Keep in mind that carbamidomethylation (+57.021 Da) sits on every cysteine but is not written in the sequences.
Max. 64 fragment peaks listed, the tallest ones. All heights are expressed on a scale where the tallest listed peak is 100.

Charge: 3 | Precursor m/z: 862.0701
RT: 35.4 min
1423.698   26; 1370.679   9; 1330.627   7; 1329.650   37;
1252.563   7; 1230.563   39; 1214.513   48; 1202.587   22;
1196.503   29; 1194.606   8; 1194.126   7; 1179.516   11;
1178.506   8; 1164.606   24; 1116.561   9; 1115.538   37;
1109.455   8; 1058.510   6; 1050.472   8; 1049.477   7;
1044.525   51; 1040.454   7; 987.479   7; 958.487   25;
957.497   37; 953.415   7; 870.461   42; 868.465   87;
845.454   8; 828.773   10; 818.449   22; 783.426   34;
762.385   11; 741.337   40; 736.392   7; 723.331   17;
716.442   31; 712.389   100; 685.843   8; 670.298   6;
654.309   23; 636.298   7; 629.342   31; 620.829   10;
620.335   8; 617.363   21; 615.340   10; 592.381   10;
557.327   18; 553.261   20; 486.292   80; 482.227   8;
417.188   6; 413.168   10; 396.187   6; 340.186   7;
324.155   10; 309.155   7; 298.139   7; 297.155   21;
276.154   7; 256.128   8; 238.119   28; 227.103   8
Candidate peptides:
#1 APPESATSPDSSSPASASSSAPEPLEK | near certain
Mods: none
Elemental formula: C107H170N28O46
Calculated monoisotopic mass: 2583.1824 Da
Error: +2.3 ppm
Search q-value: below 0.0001
Source protein: Uncharacterized protein (MXAN_4293, Q1D4F5)
Taxon: Myxococcus xanthus
Observed mass: 2583.188 Da
Order not shown by the fragments: A1-S5, P9-D10, P14-A15, S16-A17, P24-L25, E26-K27
Fragment matches: 227.10 is internal PE | 238.12 is internal SPA-H2O | 256.13 is internal SPA | 276.15 is y2+ | 298.14 is internal APE | 324.16 is internal PPE | 340.19 is internal EPL | 482.23 is b5+ | 486.29 is y4+ | 553.26 is b6+ | 615.34 is y5+ | 636.30 is b7-H2O+ | 654.31 is b7+ | 685.84 is y14++ | 712.39 is y6+ | 723.33 is b8-H2O+ | 741.34 is b8+ | 783.43 is y7+ | 870.46 is y8+ | 953.42 is b10+ | 957.50 is y9+ | 1040.45 is b11+ | 1044.53 is y10+ | 1196.50 is b13-H2O+ | 1202.59 is y12+ | 1214.51 is b13+ | 1370.68 is y14+

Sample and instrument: Sample organism: Myxococcus xanthus DK 1622. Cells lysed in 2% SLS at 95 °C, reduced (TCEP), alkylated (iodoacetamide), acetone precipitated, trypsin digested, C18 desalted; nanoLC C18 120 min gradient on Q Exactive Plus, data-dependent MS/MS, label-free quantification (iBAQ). Experimental condition: strain: DK1622 derivative. The proteins were cleaved with trypsin.